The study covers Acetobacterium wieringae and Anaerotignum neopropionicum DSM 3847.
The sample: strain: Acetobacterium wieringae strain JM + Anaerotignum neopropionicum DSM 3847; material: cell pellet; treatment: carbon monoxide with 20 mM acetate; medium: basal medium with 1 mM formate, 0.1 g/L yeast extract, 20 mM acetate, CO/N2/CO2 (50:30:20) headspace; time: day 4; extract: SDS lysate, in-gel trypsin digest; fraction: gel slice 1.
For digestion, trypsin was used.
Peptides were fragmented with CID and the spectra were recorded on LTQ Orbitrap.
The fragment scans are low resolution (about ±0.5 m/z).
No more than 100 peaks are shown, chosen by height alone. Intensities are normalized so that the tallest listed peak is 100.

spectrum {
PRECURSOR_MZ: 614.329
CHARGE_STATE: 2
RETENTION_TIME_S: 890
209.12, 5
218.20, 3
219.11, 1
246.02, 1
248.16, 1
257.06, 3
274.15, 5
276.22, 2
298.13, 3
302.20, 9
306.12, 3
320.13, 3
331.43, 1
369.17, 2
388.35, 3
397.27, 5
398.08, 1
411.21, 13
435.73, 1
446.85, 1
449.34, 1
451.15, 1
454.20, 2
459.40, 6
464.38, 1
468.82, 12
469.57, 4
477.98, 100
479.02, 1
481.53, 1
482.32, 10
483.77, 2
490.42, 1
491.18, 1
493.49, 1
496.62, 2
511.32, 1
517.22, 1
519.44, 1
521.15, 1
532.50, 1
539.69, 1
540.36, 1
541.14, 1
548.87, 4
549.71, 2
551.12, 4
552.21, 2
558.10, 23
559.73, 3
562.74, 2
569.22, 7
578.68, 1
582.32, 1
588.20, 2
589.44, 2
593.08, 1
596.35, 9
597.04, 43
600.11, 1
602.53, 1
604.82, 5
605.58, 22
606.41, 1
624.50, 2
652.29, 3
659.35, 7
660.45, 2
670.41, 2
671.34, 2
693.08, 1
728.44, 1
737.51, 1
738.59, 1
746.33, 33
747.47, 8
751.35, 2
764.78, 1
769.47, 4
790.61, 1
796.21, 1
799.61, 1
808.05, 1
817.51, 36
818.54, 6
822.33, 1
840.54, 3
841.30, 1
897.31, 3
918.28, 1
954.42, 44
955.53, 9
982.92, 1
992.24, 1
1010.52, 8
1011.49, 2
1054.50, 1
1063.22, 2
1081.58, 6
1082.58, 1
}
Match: LC(+57.02)HASTVAGLAK - 99%
PTMs: carbamidomethylation on C2; Molecular formula: C52H90N16O16S; Theoretical neutral mass: 1226.6441 Da; Matched intensity: 69%; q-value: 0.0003; Observed mass: 1226.643 Da
Peak assignments: y2 at 218.20; y4 at 388.35; y5 at 459.40; y7 at 659.35; y8 at 746.33; y9 at 817.51; y10 at 954.42; y10 2+ at 477.98; b2 at 274.15; b3 at 411.21; b4 at 482.32; b5 at 569.22; b7 at 769.47; b8 at 840.54; b9 at 897.31; b10 at 1010.52; b11 at 1081.58; y10-H2O 2+ at 468.82; b5-H2O at 551.12; b6-H2O at 652.29; b7-H2O at 751.35; y11 2+ or y6 at 558.10; precursor-H2O 2+ at 605.58; b5-H2O isotope at 552.21; y7 isotope at 660.45; y8 isotope at 747.47; y9 isotope at 818.54; y10 isotope at 955.53; b10 isotope at 1011.49; b11 isotope at 1082.58